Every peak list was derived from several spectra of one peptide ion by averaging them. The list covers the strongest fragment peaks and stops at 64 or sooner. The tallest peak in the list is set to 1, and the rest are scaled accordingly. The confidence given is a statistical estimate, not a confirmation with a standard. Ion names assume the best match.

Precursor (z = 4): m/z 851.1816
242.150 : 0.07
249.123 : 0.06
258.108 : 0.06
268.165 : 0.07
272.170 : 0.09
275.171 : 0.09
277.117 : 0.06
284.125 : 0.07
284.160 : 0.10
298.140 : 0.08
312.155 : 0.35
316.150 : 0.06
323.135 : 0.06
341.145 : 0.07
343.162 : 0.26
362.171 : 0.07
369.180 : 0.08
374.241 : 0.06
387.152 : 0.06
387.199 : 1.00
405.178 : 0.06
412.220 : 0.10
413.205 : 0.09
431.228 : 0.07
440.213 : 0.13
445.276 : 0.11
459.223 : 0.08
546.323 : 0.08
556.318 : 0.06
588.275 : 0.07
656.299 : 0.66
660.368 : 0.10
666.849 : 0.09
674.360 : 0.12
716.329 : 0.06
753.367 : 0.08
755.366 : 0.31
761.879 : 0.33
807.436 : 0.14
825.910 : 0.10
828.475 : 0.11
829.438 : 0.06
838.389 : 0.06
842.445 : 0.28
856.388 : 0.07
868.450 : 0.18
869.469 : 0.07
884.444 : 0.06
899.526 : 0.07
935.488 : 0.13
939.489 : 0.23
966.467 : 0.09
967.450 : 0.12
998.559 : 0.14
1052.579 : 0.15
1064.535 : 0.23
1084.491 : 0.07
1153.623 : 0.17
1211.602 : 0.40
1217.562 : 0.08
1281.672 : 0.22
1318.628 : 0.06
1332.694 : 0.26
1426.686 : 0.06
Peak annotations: 362.171 is internal DVF; 369.180 is internal VPGD; 387.199 is y3; 656.299 is y6; 755.366 is y7; 868.450 is y8; 939.489 is y9; 1052.579 is y10; 1153.623 is y11; 1281.672 is y13
Best match: YMSK[+42.0106]SDVFHLGLTKN[+0.9840]DLQGATLAIVPGDPDR (0.60) / YMSKSDVFHLGLTK[+42.0106]N[+0.9840]DLQGATLAIVPGDPDR (0.15) / [+42.0106]-YMSKSDVFHLGLTKN[+0.9840]DLQGATLAIVPGDPDR (0.10)

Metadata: The origin of the sample is Escherichia coli. MS2 fragmentation method: HCD.